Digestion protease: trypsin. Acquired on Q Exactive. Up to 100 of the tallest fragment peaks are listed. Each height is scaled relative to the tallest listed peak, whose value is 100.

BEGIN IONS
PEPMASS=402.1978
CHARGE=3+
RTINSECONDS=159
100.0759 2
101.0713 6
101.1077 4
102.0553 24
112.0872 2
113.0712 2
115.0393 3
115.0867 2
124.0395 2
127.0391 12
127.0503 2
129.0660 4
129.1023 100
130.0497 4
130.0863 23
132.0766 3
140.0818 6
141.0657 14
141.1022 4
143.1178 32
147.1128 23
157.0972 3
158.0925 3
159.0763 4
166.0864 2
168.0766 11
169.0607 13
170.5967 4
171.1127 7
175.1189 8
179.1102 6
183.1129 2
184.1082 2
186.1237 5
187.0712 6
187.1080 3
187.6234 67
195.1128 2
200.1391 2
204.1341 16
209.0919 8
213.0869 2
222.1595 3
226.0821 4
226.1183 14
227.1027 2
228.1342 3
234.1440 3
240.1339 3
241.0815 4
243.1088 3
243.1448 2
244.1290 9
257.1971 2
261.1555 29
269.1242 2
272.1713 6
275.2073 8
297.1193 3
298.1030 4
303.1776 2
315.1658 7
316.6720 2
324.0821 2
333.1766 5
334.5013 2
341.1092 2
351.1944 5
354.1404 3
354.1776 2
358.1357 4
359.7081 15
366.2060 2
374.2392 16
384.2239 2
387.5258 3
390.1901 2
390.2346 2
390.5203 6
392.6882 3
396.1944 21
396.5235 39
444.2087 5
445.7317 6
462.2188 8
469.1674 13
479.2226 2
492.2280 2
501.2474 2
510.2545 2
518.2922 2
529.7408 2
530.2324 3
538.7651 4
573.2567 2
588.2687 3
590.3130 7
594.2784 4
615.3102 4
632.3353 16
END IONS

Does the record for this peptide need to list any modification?
No, there is none to report.

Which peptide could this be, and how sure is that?
QGEGDKKEEGK
ID confidence: 0.99
Runners-up: n/a

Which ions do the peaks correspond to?
* 101.07 = a1
* 101.11 = immonium K
* 102.06 = immonium E
* 129.10 = y1-H2O
* 130.09 = y1-NH3
* 147.11 = y1
* 158.09 = a2
* 168.08 = b2-H2O
* 169.06 = b2-NH3
* 186.12 = y2-H2O
* 187.11 = y2-NH3
* 204.13 = y2
* 297.12 = b3-H2O
* 298.10 = b3-NH3
* 315.17 = y3-H2O
* 333.18 = y3
* 351.19 = y6-NH3^2+
* 354.14 = b4-H2O
* 359.71 = y6^2+
* 396.19 = p-H2O^3+
* 396.52 = p-NH3^3+
* 444.21 = y4-H2O
* 445.73 = y8^2+
* 462.22 = y4
* 469.17 = b5-H2O
* 492.23 = b9-H2O^2+
* 501.25 = y9-H2O^2+
* 510.25 = y9^2+
* 529.74 = b10^2+
* 538.77 = y10^2+
* 590.31 = y5

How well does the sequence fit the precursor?
The m/z calculates to 402.1983, so the error is -1.3 ppm.

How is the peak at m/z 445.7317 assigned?
Peak at m/z 445.7317, assigned y8^2+: the last 8 residues (GDKKEEGK), charge 2+.